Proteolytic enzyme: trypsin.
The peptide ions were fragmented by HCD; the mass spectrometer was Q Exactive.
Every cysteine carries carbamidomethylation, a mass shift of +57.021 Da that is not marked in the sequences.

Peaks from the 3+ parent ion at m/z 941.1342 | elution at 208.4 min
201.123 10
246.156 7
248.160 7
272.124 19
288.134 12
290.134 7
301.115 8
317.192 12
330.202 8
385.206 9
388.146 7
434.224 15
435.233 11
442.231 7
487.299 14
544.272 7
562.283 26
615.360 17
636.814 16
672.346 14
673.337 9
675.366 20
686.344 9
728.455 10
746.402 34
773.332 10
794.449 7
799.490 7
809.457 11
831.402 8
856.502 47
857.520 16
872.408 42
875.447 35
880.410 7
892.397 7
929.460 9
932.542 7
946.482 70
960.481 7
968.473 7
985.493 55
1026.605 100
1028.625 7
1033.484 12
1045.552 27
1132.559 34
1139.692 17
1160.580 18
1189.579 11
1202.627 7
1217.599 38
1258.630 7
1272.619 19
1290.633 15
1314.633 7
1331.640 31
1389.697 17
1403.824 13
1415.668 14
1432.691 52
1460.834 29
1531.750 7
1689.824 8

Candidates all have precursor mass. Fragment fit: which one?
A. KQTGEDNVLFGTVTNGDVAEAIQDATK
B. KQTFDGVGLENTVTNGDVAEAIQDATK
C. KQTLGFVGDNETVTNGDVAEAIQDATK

The answer is A, KQTGEDNVLFGTVTNGDVAEAIQDATK. b and y ions that find a matching peak: 22 for A, 17 for B and 17 for C.

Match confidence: 0.99
Assigned peaks: 248.160: y2; 434.224: y4; 562.283: y5; 675.366: y6; 746.402: y7; 875.447: y8; 946.482: y9; 1045.552: y10; 1160.580: y11; 1217.599: y12; 1331.640: y13; 1432.691: y14; 1531.750: y15; 1689.824: y17; 544.272: b5; 872.408: b8; 985.493: b9; 1132.559: b10; 1189.579: b11; 1290.633: b12; 1389.697: b13; 831.402: b16^2; 929.460: y9-NH3; 1415.668: y14-NH3; 968.473: b9-NH3; 1272.619: b12-H2O; 636.814: b12-H2O^2; 686.344: b13-H2O^2; 880.410: b17-NH3^2; 201.123: int TV; 272.124: int GDV; 385.206: int AEAI; 388.146: int TNGD; 442.231: int DNVL